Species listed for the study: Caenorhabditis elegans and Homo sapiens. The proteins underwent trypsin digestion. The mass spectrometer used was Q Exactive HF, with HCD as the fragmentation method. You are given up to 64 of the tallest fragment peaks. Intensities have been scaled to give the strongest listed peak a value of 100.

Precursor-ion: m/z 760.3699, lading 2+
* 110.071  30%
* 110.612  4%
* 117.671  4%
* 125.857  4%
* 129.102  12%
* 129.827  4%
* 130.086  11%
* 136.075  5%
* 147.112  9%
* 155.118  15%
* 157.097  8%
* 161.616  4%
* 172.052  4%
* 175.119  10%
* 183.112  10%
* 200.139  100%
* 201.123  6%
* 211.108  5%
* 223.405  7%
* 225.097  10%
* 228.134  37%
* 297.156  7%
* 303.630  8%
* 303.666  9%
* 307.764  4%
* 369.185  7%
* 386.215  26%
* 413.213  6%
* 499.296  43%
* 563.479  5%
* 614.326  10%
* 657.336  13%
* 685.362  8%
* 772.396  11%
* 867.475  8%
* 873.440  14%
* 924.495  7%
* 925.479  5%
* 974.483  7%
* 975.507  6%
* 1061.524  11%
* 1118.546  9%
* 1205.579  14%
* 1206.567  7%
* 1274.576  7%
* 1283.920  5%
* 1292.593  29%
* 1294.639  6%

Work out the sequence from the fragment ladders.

Precursor at m/z 760.3699 and 2+, hence neutral mass 1518.725 Da.

The y ladder begins at 19.018 (water plus a proton) and is read from the C-terminus:
y1 175.119: +156.101 = R
y3 386.215: +211.096 = a mass that would fit N + P
y4 499.296: +113.081 = L/I
y5 614.326: +115.030 = D
y6 685.362: +71.036 = A
y7 772.396: +87.034 = S
y8 873.440: +101.044 = T
y9 974.483: +101.043 = T
y10 1061.524: +87.041 = S
y11 1118.546: +57.022 = G
y12 1205.579: +87.033 = S
From the final y ion to the full peptide (MH+): 314.15 = a mass that would fit Q + W

So far the sequence reads [314.15 Da]SGSTTSADL[211.096 Da]R, with masses in place of the unread parts. Any L could be I.

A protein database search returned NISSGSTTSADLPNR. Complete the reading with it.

314.15 Da is NIS, whose residues add up to 314.159.
211.096 Da is PN, whose residues add up to 211.096.
Peptide mass: 1518.727 Da (calculated).

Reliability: 0.99
Fragment assignments:
175.119	y(1)
183.112	int(IS-H2O)
200.139	a(2)
201.123	int(IS)
211.108	b(2)-NH3
228.134	b(2)
297.156	b(3)-H2O
369.185	y(3)-NH3
386.215	y(3)
499.296	y(4)
614.326	y(5)
685.362	y(6)
772.396	y(7)
873.440	y(8)
974.483	y(9)
1061.524	y(10)
1118.546	y(11)
1205.579	y(12)